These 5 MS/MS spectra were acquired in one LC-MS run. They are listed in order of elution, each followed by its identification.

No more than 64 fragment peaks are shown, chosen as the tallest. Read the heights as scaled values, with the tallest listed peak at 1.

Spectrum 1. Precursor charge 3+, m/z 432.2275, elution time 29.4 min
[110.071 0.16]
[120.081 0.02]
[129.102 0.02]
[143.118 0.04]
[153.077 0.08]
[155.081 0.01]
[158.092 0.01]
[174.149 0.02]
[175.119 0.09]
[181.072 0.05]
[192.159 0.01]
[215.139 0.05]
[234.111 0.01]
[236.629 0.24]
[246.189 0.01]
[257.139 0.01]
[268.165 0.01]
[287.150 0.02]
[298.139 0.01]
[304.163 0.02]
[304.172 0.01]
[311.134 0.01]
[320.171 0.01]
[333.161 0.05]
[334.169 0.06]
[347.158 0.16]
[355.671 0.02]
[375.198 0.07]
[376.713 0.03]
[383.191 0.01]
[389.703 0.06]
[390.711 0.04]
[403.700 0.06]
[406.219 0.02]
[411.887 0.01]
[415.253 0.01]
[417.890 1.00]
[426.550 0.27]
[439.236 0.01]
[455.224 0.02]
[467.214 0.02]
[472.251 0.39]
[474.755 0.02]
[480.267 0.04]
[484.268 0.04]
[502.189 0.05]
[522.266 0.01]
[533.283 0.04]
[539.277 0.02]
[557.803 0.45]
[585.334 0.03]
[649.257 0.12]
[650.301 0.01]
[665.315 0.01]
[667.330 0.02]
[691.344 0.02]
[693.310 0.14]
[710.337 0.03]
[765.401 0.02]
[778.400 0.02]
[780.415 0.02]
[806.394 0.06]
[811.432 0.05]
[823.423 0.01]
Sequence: (carb)-HFRPELPAER
P(correct): 99%
Error: +2.2 ppm | Share of listed intensity explained: 56% | Measured neutral mass: 1293.661 Da
Fragment matches:
110.071,imm(H)
120.081,imm(F)
153.077,a1
158.092,y1-17
175.119,y1
181.072,b1
234.111,b3-17^2
236.629,y4^2
298.139,internal-PAE
304.163,y2
347.158,b5-17^2
355.671,b5^2
375.198,y3
403.700,b6-17^2
406.219,y7^2
426.550,precursor-17^3
455.224,y4-17
467.214,b3-17
472.251,y4
484.268,y8^2
557.803,y9^2
585.334,y5
693.310,b5-17
710.337,b5
806.394,b6-17
811.432,y7
823.423,b6

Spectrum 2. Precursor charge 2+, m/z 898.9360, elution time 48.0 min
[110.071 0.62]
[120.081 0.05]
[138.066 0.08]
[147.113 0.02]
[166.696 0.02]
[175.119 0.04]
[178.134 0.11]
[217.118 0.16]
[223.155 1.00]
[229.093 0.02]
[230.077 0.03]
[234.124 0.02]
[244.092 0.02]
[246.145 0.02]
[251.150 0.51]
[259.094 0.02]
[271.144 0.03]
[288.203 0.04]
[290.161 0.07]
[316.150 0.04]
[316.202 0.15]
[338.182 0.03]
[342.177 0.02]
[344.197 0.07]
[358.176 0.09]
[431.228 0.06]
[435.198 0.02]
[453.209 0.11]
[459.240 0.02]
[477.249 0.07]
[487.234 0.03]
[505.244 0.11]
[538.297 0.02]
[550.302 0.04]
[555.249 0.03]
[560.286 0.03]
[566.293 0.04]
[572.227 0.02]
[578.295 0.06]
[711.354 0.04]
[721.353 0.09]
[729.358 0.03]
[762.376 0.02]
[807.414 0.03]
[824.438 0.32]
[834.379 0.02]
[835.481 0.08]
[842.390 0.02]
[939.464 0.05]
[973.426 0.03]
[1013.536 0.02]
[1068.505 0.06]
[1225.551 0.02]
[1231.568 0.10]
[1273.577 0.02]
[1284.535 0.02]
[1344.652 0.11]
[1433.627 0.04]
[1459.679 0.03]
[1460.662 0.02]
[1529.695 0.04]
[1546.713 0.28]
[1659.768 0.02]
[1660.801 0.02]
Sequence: HISDLYEDLRDGHNL
P(correct): 99%
Error: +4.7 ppm | Share of listed intensity explained: 65% | Measured neutral mass: 1795.857 Da
Fragment matches:
110.071,imm(H)
223.155,a2
246.145,y2
251.150,b2
316.150,internal-ISD
338.182,b3
435.198,b4-18
453.209,b4
538.297,a5
555.249,y5
566.293,b5
711.354,y6
729.358,b6
807.414,y7-17
824.438,y7
939.464,y8
973.426,b8
1068.505,y9
1231.568,y10
1344.652,y11
1459.679,y12
1529.695,y13-17
1546.713,y13

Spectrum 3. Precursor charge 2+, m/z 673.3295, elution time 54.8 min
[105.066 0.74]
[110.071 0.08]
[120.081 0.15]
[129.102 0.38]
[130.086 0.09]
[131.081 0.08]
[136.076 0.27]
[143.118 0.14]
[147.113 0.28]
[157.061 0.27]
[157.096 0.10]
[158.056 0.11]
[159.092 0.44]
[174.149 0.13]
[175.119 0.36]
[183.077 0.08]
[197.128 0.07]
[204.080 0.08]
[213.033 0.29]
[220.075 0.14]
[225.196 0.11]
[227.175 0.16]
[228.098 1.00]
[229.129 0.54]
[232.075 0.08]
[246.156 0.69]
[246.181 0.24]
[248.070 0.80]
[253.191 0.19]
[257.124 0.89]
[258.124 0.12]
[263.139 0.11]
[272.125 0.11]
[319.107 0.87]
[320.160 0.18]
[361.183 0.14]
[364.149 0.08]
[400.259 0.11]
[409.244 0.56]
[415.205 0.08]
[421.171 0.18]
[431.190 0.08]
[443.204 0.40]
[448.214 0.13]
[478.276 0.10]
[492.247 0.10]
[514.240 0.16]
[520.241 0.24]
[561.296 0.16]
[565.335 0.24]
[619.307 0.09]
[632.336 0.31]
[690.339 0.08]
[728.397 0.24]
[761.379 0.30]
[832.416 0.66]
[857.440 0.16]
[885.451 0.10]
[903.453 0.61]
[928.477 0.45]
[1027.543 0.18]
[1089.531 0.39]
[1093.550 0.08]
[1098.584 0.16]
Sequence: (carb)-GGVWAAEAISDAR
P(correct): 99%
Error: +1.6 ppm | Share of listed intensity explained: 38% | Measured neutral mass: 1344.644 Da
Fragment matches:
158.056,b2
159.092,imm(W)
175.119,y1
229.129,a3
246.156,y2
257.124,b3
272.125,internal-AAE
361.183,y3
431.190,y4-17
443.204,b4
448.214,y4
514.240,b5
561.296,y5
632.336,y6
761.379,y7
832.416,y8
903.453,y9
1089.531,y10

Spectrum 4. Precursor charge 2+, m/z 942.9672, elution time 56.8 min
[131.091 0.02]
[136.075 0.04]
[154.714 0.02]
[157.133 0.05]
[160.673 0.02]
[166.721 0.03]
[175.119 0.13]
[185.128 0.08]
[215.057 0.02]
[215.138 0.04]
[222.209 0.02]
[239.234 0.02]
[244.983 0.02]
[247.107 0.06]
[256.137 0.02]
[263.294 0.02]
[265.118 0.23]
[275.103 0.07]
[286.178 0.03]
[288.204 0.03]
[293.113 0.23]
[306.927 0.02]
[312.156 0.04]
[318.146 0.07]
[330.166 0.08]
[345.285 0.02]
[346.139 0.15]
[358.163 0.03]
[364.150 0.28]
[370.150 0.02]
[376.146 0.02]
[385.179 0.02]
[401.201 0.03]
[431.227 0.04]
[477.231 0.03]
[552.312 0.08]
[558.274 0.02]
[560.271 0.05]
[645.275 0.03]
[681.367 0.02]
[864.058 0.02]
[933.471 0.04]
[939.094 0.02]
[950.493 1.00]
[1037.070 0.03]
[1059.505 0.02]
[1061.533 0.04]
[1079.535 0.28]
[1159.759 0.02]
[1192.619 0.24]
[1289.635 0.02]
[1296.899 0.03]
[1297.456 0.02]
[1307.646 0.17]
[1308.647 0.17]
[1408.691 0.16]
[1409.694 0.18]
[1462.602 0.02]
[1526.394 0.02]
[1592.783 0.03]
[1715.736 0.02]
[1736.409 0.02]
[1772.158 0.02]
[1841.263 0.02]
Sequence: EYALTDLEPATEYTLR
P(correct): 99%
Error: +2.4 ppm | Share of listed intensity explained: 81% | Measured neutral mass: 1883.920 Da
Fragment matches:
136.075,imm(Y)
157.133,internal-AL-28
175.119,y1
185.128,internal-AL
215.138,internal-LT
265.118,a2
275.103,b2-18
286.178,internal-ALT
288.204,y2
293.113,b2
312.156,internal-LTD-18
330.166,internal-LTD
346.139,b3-18
358.163,internal-DLE
364.150,b3
401.201,internal-ALTD
477.231,b4
552.312,y4
560.271,b5-18
933.471,y8-17
950.493,y8
1061.533,y9-18
1079.535,y9
1192.619,y10
1289.635,y11-18
1307.646,y11
1308.647,y11 isotope
1408.691,y12
1409.694,y12 isotope

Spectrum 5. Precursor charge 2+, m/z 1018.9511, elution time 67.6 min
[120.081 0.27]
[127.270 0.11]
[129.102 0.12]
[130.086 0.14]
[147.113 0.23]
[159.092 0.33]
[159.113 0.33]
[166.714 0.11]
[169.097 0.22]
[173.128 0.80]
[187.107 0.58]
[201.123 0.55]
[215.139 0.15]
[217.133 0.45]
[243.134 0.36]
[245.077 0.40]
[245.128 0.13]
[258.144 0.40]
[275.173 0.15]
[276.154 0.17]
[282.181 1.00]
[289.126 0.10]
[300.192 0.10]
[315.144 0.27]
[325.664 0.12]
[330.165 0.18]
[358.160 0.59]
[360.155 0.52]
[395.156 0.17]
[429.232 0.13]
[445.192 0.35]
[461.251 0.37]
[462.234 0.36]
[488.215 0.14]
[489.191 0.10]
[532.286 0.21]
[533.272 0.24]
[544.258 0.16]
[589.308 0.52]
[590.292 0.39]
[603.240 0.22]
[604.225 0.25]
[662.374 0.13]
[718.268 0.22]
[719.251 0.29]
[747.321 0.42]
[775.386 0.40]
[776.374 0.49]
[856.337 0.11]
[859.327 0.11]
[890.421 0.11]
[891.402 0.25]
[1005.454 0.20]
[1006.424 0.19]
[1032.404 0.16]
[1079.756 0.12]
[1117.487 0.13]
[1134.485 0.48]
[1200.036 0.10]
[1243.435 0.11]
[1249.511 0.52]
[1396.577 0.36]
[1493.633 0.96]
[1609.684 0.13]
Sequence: VSIEDPFDQDDWGAWQ(deam)K
P(correct): 90%
Other contenders: VSIEDPFDQ(deam)DDWGAWQK [5%]
Error: +3.8 ppm | Share of listed intensity explained: 77% | Measured neutral mass: 2035.888 Da
Fragment matches for the leading candidate:
120.081,imm(F)
129.102,y1-18
130.086,y1-17
147.113,y1
159.092,imm(W)
159.113,a2
169.097,b2-18
173.128,internal-SI-28
187.107,b2
201.123,internal-SI
215.139,internal-IE-28
217.133,internal-PF-28
243.134,internal-IE
245.077,internal-ED
245.128,internal-PF
258.144,y2-18
276.154,y2
282.181,b3-18
300.192,b3
315.144,internal-WGA
330.165,internal-SIE
358.160,internal-IED
360.155,internal-DPF
429.232,b4
445.192,internal-SIED
462.234,y3
488.215,internal-PFDQ
533.272,y4
544.258,b5
590.292,y5
603.240,internal-PFDQD
718.268,internal-PFDQDD
747.321,y12^2
776.374,y6
891.402,y7
1006.424,y8
1134.485,y9
1249.511,y10
1396.577,y11
1493.633,y12

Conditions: The sample under study is from Homo sapiens. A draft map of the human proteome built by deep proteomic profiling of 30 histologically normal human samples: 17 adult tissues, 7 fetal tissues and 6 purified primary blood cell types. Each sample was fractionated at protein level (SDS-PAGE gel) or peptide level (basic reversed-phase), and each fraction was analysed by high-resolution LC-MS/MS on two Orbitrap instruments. Experimental condition: clinical group: histologically normal; time: adult; material: lung; extract: basic reversed-phase peptide fractionation; method: basic reversed-phase fractionation, LTQ Orbitrap Velos; fraction: 02. Spectra were acquired by HCD fragmentation.